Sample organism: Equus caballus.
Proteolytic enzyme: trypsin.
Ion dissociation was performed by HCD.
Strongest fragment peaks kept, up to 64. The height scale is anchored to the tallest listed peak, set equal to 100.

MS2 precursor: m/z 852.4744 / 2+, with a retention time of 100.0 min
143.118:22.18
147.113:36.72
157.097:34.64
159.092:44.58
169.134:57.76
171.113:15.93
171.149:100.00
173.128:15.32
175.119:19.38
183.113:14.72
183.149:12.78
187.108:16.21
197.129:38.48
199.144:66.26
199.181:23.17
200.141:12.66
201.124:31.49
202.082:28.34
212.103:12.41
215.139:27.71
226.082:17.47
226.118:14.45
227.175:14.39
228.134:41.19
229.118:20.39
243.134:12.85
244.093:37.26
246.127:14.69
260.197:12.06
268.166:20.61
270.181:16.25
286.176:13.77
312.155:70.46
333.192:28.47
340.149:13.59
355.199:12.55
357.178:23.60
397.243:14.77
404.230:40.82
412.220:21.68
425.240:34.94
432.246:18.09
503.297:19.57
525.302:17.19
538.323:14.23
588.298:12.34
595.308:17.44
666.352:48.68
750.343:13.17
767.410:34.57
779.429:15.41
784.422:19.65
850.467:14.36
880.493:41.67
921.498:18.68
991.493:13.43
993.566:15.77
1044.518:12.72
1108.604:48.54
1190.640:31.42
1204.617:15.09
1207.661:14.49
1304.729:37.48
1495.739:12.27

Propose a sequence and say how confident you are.
VVSNPVDILTYVAWK, confident, 99%

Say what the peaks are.
147.113 -> y1 | 333.192 -> y2 | 404.230 -> y3 | 503.297 -> y4 | 767.410 -> y6 | 880.493 -> y7 | 1108.604 -> y9 | 1207.661 -> y10 | 1304.729 -> y11 | 199.144 -> b2 | 286.176 -> b3 | 1190.640 -> y10-NH3 | 268.166 -> b3-H2O | 171.149 -> a2 | 312.155 -> internal PVD | 425.240 -> internal PVDI | 538.323 -> internal PVDIL | 159.092 -> Imm-W

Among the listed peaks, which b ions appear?
b2 and b3.

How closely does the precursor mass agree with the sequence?
The m/z calculates to 852.4720, so the error is +2.8 ppm.

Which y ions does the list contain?
y1, y2, y3, y4, y6, y7, y9, y10 and y11.